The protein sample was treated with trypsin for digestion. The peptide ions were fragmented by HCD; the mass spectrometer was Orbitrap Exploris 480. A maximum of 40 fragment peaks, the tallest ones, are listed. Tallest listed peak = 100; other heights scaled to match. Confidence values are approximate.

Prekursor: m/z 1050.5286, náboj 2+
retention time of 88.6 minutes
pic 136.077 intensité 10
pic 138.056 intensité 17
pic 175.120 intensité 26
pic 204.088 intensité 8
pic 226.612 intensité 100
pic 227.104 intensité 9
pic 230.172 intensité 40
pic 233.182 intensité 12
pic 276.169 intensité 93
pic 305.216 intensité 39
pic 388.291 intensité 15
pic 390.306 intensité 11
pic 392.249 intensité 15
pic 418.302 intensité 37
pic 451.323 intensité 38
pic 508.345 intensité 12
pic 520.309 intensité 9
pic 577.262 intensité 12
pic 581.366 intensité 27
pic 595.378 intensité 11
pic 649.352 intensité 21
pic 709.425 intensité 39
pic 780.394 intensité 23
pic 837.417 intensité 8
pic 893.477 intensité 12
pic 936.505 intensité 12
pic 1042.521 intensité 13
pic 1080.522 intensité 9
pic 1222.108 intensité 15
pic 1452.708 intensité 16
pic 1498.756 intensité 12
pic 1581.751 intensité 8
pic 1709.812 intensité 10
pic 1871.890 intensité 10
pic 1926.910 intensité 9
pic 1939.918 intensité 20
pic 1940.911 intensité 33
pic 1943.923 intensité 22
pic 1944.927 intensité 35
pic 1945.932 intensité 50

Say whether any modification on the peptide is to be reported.
Yes, the peptide bears a TMTpro tag on the N-terminus.

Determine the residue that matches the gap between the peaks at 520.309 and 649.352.
Peak-to-peak difference 129.043; matches glutamate (E), residue mass 129.043.

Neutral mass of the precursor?
2099.043 Da. Working: subtract the proton mass 1.00728 from the m/z, then multiply by 2.

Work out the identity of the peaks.
y2+ 276.169; cleaved tag 305.216; y1+ 175.120; b4+ 780.394; b3+ 649.352; b1+ 392.249; b5+ 893.477; y5+ 577.262; b2+ 520.309; y7+ 837.417

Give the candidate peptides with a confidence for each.
[+304.2071]-SQEMLQNQFIGEDTR, probability 0.99

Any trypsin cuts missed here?
Count: 0.

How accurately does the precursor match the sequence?
Calculated m/z: 1050.5212; error: +7.1 ppm.

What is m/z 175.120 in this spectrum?
The ion observed at m/z 175.120 is y1+. It represents the last residue (R), charge 1+.